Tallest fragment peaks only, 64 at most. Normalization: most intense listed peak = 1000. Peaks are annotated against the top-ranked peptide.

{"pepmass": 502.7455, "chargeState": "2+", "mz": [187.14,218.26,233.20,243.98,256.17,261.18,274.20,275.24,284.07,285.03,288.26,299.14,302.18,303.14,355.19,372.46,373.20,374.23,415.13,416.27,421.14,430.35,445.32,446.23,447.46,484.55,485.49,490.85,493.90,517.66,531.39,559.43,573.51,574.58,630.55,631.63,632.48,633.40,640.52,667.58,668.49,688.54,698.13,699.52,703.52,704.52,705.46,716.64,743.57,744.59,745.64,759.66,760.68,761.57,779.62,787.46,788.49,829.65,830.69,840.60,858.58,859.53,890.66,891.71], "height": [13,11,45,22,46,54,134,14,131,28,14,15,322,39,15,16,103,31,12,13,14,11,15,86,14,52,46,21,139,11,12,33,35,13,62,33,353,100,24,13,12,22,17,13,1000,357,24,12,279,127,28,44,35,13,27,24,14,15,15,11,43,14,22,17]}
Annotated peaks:
- 446.23: y4
- 632.48: y5 +W
- 703.52: y6 +A
- 302.18: b2 +DW
- 373.20: b3 +A
- 559.43: b4 +W
- 688.54: b5 +E
- 787.46: b6 +V
- 858.58: b7 +A
- 284.07: b2-H2O
- 274.20: a2
- 493.90: precursor-H2O 2+
- 374.23: b3 isotope
- 633.40: y5 isotope
- 704.52: y6 isotope
- 788.49: b6 isotope
- 859.53: b7 isotope
Best match: DWAWEVAK
Estimated confidence: very strong, 99%
PTMs: none; Molecular formula: C48H65N11O13; Precursor mass error: +0.1 ppm; Share of listed intensity explained: 67%; Bond coverage: 6 of 7; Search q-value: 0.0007; Measured neutral mass: 1003.476 Da; Order taken from the database: D1-W2

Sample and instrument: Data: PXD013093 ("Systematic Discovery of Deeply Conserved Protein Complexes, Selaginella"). The analysed material came from Selaginella moellendorffii. Recorded for this sample: run type: fraction series; material: green tissue; extract: native protein extract, size exclusion chromatography; fraction: SEC fraction 05. Peptides were produced with trypsin as the protease. Data acquired on Orbitrap Fusion Lumos. Fragment masses are of low resolution, good to about 0.5 m/z.